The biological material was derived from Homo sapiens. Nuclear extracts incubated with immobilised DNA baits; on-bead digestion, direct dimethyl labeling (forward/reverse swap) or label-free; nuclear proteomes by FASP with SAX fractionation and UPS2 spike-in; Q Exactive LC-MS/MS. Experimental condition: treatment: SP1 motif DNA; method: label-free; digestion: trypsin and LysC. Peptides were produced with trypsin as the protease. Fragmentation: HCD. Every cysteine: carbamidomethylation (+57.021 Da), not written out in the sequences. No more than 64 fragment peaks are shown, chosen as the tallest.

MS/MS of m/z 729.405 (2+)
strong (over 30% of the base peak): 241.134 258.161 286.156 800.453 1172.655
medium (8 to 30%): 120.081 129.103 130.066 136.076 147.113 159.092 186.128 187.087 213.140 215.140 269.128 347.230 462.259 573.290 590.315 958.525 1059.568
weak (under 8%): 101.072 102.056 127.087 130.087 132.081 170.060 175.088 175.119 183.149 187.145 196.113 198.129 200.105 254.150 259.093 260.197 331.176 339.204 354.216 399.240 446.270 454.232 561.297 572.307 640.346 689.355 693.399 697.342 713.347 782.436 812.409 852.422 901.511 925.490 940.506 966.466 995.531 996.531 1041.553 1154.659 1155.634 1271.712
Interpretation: WVLTGTPIQN(deam)SLK, probability 99%
Modifications: deamidation on N10 | Monoisotopic mass: 1456.7926 Da | Explained intensity: 68% | Protein's organism: Homo sapiens | Precursor neutral mass: 1456.795 Da
Fragment matches:
258.161 → a2
286.156 → b2
800.453 → y7
1172.655 → y11
1059.568 → y10
159.092 → immonium W
958.525 → y9
462.259 → y4
347.230 → y3
129.103 → y1-18
215.140 → LT internal
590.315 → y5
147.113 → y1
573.290 → y5-17
130.087 → y1-17
399.240 → b3
187.145 → LT-28 internal
454.232 → PIQN(deam) internal
1041.553 → y10-18
1155.634 → y11-17
339.204 → PIQ internal
940.506 → y9-18
572.307 → y5-18
101.072 → immonium Q
1271.712 → y12
260.197 → y2
640.346 → b6-18
782.436 → y7-18